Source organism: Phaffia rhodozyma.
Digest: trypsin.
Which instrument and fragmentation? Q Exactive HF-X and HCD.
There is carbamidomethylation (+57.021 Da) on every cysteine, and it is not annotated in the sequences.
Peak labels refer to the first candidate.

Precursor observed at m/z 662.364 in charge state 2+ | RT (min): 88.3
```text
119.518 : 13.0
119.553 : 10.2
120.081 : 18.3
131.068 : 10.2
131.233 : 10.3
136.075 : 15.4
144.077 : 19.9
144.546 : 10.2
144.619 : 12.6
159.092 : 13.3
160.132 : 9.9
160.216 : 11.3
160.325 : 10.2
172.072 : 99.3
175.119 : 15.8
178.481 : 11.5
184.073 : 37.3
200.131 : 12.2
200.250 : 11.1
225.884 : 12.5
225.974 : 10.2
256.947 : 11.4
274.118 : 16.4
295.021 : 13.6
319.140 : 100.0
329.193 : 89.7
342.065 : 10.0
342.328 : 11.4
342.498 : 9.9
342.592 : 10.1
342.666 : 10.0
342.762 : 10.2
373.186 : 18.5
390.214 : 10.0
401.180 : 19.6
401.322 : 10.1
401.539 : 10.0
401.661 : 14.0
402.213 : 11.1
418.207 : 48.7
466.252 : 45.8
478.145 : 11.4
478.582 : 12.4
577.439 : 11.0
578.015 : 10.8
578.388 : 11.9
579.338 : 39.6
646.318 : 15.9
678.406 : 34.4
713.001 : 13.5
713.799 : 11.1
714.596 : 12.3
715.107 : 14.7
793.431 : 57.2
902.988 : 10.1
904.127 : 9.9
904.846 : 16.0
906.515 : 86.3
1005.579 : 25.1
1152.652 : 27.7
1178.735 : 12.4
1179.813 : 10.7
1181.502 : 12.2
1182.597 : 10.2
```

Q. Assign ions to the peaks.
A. 175.119: y1, 329.193: y3, 466.252: y4, 579.338: y5, 678.406: y6, 793.431: y7, 906.515: y8, 1005.579: y9, 1152.652: y10, 172.072: b1, 319.140: b2, 418.207: b3, 646.318: b5, 401.180: b3-17, 144.077: a1, 390.214: a3, 120.081: imm(F)

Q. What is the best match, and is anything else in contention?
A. (+43.01)-QFVLDVLHPGR (0.90)

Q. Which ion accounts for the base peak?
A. m/z 319.140 is identified as b2, representing the first 2 residues (QF), charge 1+.

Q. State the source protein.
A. 40S ribosomal protein S24 (A0A0F7SHV2), residues 31 to 41.

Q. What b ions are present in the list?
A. b1, b2, b3 and b5.

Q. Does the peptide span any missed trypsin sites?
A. No, none.